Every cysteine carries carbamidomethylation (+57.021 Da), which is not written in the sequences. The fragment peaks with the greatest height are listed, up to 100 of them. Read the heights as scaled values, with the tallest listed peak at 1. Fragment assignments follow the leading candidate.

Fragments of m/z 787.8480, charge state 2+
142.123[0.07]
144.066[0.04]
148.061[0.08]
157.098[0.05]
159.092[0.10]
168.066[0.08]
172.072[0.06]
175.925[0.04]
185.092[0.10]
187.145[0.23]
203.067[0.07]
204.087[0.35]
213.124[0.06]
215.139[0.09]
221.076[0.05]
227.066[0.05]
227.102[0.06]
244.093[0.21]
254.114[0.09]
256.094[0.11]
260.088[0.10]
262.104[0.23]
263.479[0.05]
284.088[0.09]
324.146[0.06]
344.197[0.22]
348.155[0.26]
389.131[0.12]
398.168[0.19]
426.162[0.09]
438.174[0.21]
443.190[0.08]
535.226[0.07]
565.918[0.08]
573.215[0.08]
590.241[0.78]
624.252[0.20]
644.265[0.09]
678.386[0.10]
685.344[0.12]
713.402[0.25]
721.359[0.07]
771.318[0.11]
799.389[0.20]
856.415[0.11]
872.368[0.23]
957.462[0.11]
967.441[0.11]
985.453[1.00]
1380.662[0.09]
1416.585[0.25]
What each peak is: y1 +E = 148.061, y2 +N = 262.104, y6 = 590.241, b2 +IT = 215.139, b5 +FWH = 685.344, b6 +N = 799.389, b7 +G = 856.415, b8 +E = 985.453, y2-H2O = 244.093, y4-NH3 = 389.131, y6-NH3 = 573.215, b3-H2O = 344.197, b8-H2O = 967.441, a2 = 187.145, a8 = 957.462, internal PS-CO = 157.098, internal NG = 172.072, internal PS = 185.092, internal EP = 227.102, internal WH = 324.146, internal NGEP = 398.168, internal HNGE = 438.174, internal PSSGN = 443.190, imm(W) = 159.092
Sequences that fit:
1. ITFWHNGEPSSGNE, very strong, 99%
PTMs: none
Mass error: +1.1 ppm
Matched intensity: 59%
Backbone bonds with an ion: 7 of 13
Residues the ladder does not order: I1-T2, F3-H5, P9-G12

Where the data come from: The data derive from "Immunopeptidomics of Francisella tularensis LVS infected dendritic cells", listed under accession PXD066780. No protease digestion was performed before the peptides were measured. MS used: Q Exactive.